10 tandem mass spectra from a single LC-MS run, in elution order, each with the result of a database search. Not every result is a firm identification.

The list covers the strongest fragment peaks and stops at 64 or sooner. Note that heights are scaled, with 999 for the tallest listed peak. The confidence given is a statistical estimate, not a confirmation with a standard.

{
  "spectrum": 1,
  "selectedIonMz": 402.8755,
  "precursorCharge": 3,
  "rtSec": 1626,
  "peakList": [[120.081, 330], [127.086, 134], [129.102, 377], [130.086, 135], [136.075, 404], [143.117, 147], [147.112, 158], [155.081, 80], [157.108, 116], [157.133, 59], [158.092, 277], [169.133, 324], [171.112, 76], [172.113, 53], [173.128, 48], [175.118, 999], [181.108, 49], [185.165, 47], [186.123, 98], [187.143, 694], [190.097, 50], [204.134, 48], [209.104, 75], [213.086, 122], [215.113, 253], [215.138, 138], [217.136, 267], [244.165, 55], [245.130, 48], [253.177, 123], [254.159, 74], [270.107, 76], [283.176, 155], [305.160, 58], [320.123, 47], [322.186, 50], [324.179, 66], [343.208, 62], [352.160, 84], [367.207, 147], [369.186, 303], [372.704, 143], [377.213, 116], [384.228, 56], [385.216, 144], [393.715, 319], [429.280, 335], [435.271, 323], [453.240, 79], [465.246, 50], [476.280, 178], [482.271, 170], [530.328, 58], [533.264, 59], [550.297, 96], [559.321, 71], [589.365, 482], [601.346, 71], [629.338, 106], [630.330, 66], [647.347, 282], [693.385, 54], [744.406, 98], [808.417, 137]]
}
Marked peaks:
147.112 → y(1) +K
429.280 → y(4) +PGK
530.328 → y(5) +T
693.385 → y(6) +Y
808.417 → y(7) +N[Deamidated]
453.240 → y(8)(2+) +P
245.130 → b(2) +IM
129.102 → y(1)-18
130.086 → y(1)-17
217.136 → a(2)
136.075 → Imm-Y
Putative peptide: IMGPN[Deamidated]YTPGKK
Match confidence: 95%
Next best: n/a
Modifications: deamidation on N5 | Intensity explained: 20% | Source protein: Elongation factor 2 (Eef2, P58252) | Order not shown by the fragments: I1-M2, P8-K10

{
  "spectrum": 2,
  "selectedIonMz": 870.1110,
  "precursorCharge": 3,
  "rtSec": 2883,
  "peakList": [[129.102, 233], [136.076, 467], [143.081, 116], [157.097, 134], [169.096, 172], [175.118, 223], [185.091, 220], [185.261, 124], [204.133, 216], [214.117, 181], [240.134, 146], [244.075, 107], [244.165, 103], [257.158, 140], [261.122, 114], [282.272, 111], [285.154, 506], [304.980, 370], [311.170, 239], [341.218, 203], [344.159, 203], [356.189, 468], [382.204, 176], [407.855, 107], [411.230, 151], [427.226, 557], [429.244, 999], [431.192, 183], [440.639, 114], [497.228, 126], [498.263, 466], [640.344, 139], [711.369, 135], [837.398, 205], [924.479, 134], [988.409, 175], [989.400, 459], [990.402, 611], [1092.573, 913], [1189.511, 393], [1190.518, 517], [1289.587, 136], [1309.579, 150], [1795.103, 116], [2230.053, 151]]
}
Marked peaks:
244.165 → y(2) +PK
341.218 → y(3) +P
924.479 → y(9)
1092.573 → y(11) +PA
143.081 → b(2) +AA
214.117 → b(3) +A
285.154 → b(4) +A
356.189 → b(5) +A
427.226 → b(6) +A
498.263 → b(7) +A
640.344 → b(9) +AA
711.369 → b(10) +A
129.102 → y(1)-18
257.158 → a(4)
240.134 → internal PAA
311.170 → internal PAAA
382.204 → internal PAAAA
Putative peptide: AAAAAAAAAATATSTAATTPAAAAQQNPPK
Match confidence: 90%
Next best: n/a
Modifications: none | Intensity explained: 41% | Source protein: F-box-like/WD repeat-containing protein TBL1X (Tbl1x, Q9QXE7) | Order not shown by the fragments: T11-T19, P20-A21, A22-N27, P29-K30

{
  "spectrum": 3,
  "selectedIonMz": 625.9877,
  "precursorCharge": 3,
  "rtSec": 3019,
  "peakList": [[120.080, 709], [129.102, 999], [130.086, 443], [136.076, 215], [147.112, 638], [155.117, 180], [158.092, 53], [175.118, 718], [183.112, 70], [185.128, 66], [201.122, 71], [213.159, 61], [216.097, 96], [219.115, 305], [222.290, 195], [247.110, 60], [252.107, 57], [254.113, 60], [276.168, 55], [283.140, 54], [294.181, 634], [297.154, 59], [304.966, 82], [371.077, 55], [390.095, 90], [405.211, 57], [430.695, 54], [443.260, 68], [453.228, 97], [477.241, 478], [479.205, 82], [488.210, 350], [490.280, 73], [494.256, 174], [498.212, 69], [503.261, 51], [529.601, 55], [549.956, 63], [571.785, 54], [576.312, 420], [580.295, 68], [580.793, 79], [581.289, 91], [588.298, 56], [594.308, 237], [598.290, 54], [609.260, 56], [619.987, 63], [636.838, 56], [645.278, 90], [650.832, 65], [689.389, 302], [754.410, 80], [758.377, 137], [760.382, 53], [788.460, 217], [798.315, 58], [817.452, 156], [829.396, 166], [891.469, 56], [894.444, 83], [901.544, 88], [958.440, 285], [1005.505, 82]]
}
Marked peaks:
175.118 → y(1) +R
276.168 → y(2) +T
477.241 → y(5) +GGS
576.312 → y(6) +V
689.389 → y(7) +L
788.460 → y(8) +V
901.544 → y(9) +I
760.382 → y(14)(2+)
549.956 → y(15)(3+) +K
588.298 → y(16)(3+) +D
488.210 → b(8)(2+)
650.832 → b(11)(2+) +IVL
158.092 → y(1)-17
479.205 → b(8)-18(2+)
201.122 → a(2)
619.987 → precursor-18(3+)
Putative peptide: LDKSQIHDIVLVGGSTR plus a calcium ion in place of two protons (+37.947 Da), site not determined
Match confidence: 90%
Next best: n/a
Source protein: Heat shock cognate 71 kDa protein (Hspa8, P63017)

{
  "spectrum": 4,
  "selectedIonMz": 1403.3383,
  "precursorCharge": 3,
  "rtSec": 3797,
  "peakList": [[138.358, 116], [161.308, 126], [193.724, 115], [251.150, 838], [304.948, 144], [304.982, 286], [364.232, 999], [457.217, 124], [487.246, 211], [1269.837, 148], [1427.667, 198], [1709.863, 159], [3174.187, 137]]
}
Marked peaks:
487.246 → y(4)
1427.667 → y(13)
251.150 → b(2) +IH
364.232 → b(3) +L
Putative peptide: IHLLPDLLQQSHSSSTSSTSSSPSSSQPTPTMSPQTPQDK at M+1
Match confidence: 60%
Next best: n/a

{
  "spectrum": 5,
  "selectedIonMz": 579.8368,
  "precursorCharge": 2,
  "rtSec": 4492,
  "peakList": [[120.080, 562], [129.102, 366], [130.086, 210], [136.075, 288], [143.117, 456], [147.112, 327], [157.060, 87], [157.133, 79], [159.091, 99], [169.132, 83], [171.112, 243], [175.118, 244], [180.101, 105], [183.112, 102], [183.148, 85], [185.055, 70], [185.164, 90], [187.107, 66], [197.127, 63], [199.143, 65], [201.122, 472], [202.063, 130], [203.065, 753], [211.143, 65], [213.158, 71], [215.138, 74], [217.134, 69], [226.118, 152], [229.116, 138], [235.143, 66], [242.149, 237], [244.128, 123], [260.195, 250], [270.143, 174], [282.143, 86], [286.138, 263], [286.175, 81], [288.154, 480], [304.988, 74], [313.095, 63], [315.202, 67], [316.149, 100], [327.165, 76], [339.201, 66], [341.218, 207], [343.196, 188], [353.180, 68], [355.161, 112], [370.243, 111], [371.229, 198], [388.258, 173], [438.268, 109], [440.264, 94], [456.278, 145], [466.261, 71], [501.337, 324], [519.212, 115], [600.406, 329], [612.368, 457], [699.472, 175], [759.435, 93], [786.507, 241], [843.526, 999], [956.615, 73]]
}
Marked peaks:
147.112 → y(1) +K
260.195 → y(2) +L
388.258 → y(3) +Q
501.337 → y(4) +L
600.406 → y(5) +V
699.472 → y(6) +V
786.507 → y(7) +S
843.526 → y(8) +G
956.615 → y(9) +L
203.065 → b(2) +SN[Deamidated]
316.149 → b(3) +L
129.102 → y(1)-18
130.086 → y(1)-17
370.243 → y(3)-18
371.229 → y(3)-17
185.055 → b(2)-18
355.161 → b(4)-18
288.154 → a(3)
226.118 → internal GSV-18
244.128 → internal GSV
286.138 → internal N[Deamidated]LG
286.175 → internal SVV
341.218 → internal VLQ
343.196 → internal GSVV
Putative peptide: SN[Deamidated]LGSVVLQLK
Match confidence: 98%
Next best: n/a
Modifications: deamidation on N2 | Intensity explained: 52% | Source protein: ATP-dependent RNA helicase DHX15 (Dhx15, O35286) | Order not shown by the fragments: S1-N2

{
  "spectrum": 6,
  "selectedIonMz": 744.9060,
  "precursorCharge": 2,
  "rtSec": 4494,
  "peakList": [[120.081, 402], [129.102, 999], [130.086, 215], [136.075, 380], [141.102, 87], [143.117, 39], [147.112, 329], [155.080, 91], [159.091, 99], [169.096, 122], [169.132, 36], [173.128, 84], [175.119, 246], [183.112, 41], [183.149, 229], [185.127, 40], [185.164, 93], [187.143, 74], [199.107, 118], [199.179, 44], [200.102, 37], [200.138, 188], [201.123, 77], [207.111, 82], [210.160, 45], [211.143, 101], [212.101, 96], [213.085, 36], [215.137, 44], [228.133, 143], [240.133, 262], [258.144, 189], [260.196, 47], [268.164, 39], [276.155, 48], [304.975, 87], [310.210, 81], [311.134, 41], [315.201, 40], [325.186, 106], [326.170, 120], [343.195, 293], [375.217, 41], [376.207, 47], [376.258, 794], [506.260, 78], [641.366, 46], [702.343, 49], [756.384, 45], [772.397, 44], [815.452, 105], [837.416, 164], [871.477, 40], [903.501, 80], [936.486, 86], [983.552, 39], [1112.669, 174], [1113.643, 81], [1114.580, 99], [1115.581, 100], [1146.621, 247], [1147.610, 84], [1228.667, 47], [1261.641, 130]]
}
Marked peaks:
147.112 → y(1) +K
276.155 → y(2) +E
375.217 → y(3) +V
506.260 → y(4) +M
837.416 → y(7) +SLM
936.486 → y(8) +V
1146.621 → y(10) +PL
1261.641 → y(11) +D
343.195 → b(3) +KVD
983.552 → b(9)
1114.580 → b(10) +M
129.102 → y(1)-18
130.086 → y(1)-17
258.144 → y(2)-18
210.160 → b(2)-18
211.143 → b(2)-17
325.186 → b(3)-18
326.170 → b(3)-17
315.201 → a(3)
310.210 → internal PLV
641.366 → internal PLVSLM
1115.581 → b(10) M+1
Putative peptide: KVDPLVSLMMVEK
Match confidence: 99%
Next best: n/a
Modifications: none | Intensity explained: 42% | Source protein: 26S proteasome regulatory subunit 8 (Psmc5, P62196) | Order not shown by the fragments: K1-V2, P4-L5, S7-M9

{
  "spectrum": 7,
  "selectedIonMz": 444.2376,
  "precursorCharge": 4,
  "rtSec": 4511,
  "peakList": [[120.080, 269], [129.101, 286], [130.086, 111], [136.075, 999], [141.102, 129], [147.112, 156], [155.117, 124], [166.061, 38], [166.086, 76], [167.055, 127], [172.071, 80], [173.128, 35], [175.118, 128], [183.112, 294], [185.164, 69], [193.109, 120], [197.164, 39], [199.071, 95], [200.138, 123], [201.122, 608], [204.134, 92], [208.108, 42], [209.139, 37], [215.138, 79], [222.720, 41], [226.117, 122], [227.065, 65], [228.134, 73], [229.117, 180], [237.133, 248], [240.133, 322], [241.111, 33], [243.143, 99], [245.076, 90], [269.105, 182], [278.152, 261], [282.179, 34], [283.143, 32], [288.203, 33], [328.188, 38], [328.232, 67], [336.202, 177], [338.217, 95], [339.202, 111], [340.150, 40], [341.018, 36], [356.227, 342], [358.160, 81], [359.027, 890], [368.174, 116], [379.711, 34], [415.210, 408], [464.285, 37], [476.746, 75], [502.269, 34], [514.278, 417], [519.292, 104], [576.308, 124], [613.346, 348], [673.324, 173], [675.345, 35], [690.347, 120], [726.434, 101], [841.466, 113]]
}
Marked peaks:
147.112 → y(1) +K
278.152 → y(2) +M
415.210 → y(3) +H
208.108 → y(3)(2+)
514.278 → y(4) +V
613.346 → y(5) +V
726.434 → y(6) +L
841.466 → y(7) +D
243.143 → b(2) +KN
356.227 → b(3) +I
519.292 → b(4) +Y
576.308 → b(5) +G
690.347 → b(6) +N
129.101 → y(1)-18
130.086 → y(1)-17
476.746 → y(8)-18(2+)
226.117 → b(2)-17
338.217 → b(3)-18
339.202 → b(3)-17
502.269 → b(4)-17
673.324 → b(6)-17
328.232 → a(3)
172.071 → internal GN
200.138 → internal NI-28
201.122 → internal DL-28
209.139 → internal VH-28
227.065 → internal ED-18
228.134 → internal NI
229.117 → internal DL
237.133 → internal VH
241.111 → internal HM-28
245.076 → internal ED
269.105 → internal HM
336.202 → internal VVH
340.150 → internal IED-18
358.160 → internal IED
368.174 → internal VHM
136.075 → Imm-Y
Putative peptide: KNIYGNIEDLVVHMK at M+1
Match confidence: 99%
Next best: n/a
Modifications: none | Intensity explained: 68% | Source protein: Alkyldihydroxyacetonephosphate synthase, peroxisomal (Agps, Q8C0I1) | Order not shown by the fragments: K1-N2, I7-E8

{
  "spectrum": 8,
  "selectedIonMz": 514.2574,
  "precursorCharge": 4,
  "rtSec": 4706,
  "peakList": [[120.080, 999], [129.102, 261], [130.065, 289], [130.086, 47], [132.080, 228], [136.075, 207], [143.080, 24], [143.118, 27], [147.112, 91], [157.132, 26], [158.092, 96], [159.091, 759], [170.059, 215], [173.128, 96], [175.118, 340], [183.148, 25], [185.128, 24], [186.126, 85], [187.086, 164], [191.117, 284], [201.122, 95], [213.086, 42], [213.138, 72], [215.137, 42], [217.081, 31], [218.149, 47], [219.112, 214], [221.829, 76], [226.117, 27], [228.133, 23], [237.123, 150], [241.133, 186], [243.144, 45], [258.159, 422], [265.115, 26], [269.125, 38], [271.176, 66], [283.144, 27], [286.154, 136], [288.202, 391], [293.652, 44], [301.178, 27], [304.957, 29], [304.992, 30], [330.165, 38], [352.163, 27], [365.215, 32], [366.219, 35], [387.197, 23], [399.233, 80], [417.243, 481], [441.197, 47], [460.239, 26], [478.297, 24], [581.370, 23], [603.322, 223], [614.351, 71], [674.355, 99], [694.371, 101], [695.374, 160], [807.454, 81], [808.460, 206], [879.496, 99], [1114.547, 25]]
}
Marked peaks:
175.118 → y(1) +R
288.202 → y(2) +L
417.243 → y(3) +E
603.322 → y(4) +W
674.355 → y(5) +A
1114.547 → y(9)
286.154 → b(2) +WV
387.197 → b(3) +T
158.092 → y(1)-17
271.176 → y(2)-17
399.233 → y(3)-18
293.652 → y(4)-17(2+)
258.159 → a(2)
173.128 → internal VT-28
201.122 → internal VT
213.086 → internal PD
237.123 → internal TY-28
243.144 → internal NK
265.115 → internal TY
441.197 → internal PDID
120.080 → Imm-F
136.075 → Imm-Y
159.091 → Imm-W
Putative peptide: WVTYFNKPDIDAWELR at M+1
Match confidence: 99%
Next best: n/a
Modifications: none | Intensity explained: 58% | Source protein: Cytochrome c oxidase subunit 5A, mitochondrial (Cox5a, P12787) | Order not shown by the fragments: W1-V2, Y4-K7, P8-D11

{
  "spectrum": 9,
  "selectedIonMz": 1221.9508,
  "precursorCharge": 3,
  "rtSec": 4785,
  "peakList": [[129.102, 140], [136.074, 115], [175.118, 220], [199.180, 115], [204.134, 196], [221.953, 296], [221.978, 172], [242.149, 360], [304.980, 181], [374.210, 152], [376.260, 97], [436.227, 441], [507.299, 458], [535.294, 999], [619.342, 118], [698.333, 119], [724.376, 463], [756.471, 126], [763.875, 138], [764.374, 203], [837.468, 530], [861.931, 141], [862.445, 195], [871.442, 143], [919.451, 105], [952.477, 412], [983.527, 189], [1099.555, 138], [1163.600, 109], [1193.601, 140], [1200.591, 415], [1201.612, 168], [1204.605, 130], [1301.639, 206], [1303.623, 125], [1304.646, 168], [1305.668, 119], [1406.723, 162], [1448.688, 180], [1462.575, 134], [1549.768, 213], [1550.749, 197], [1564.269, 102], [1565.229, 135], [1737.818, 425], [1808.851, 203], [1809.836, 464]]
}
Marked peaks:
175.118 → y(1) +R
374.210 → y(3) +QA
724.376 → y(7)
837.468 → y(8) +L
952.477 → y(9) +D
1099.555 → y(10) +F
1200.591 → y(11) +T
1301.639 → y(12) +T
1448.688 → y(13) +F
1549.768 → y(14) +T
1737.818 → y(16) +GM
1808.851 → y(17) +A
1564.269 → y(29)(2+)
436.227 → b(4)
535.294 → b(5) +V
983.527 → b(9)
763.875 → b(14)(2+)
1163.600 → b(11)-18
861.931 → b(16)-18(2+)
862.445 → b(16)-17(2+)
507.299 → a(5)
242.149 → internal IAG
764.374 → b(14)(2+) M+1
Putative peptide: LGQHVPTLHPTSEELTIAGMTFTTFDLGGHVQAR at M+2
Match confidence: 90%
Next best: n/a
Modifications: none | Intensity explained: 64% | Source protein: Small COPII coat GTPase SAR1B (Sar1b, Q9CQC9) | Order not shown by the fragments: L1-H4, P6-H9, P10-E14, L15-I17, G19-M20, G28-V31, Q32-A33

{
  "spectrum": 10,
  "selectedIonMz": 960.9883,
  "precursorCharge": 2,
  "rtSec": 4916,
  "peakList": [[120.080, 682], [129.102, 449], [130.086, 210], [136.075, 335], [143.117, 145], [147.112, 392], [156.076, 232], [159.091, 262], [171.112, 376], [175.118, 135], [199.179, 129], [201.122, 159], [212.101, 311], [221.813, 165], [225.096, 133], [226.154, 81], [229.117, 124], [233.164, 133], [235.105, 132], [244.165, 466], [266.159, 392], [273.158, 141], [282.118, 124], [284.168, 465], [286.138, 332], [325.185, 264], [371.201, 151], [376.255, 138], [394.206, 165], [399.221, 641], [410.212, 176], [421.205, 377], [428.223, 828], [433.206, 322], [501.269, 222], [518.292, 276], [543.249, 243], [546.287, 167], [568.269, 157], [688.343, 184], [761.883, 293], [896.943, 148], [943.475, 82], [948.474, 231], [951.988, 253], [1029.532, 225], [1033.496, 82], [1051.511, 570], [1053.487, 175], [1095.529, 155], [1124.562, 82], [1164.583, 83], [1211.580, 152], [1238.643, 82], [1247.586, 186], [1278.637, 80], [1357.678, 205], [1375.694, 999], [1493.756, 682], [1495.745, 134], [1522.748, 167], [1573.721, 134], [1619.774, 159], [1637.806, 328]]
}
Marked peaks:
147.112 → y(1) +K
284.168 → y(2) +H
371.201 → y(3) +S
428.223 → y(4) +G
1051.511 → y(9)
1278.637 → y(11) +NL
1375.694 → y(12) +P
688.343 → y(12)(2+)
1522.748 → y(13) +F
761.883 → y(13)(2+)
171.112 → b(2) +LG
399.221 → b(4) +LD
546.287 → b(5) +F
1493.756 → b(13)
1637.806 → b(15) +GS
129.102 → y(1)-18
130.086 → y(1)-17
266.159 → y(2)-18
410.212 → y(4)-18
1033.496 → y(9)-18
1357.678 → y(12)-18
1619.774 → y(14)-18
143.117 → a(2)
518.292 → a(5)
951.988 → precursor-18(2+)
201.122 → internal LD-28
212.101 → internal PN
225.096 → internal SH
229.117 → internal LD
282.118 → internal GSH
286.138 → internal GLD
325.185 → internal PNL
421.205 → internal LID[Cation:Na]G
433.206 → internal GLDF
120.080 → Imm-F
136.075 → Imm-Y
Putative peptide: LGLDFPNLPYLIDGSHK, carrying a sodium ion in place of a proton (+21.982 Da) at an undetermined site
Match confidence: 90%
Next best: n/a

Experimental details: The specimen is from Mus musculus. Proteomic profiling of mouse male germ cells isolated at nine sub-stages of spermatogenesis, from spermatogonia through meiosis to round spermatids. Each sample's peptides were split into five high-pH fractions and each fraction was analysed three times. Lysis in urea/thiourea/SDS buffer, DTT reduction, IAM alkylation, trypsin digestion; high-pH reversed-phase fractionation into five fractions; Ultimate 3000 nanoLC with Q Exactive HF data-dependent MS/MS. Protease for the digest: trypsin. Acquisition: HCD on Q Exactive HF.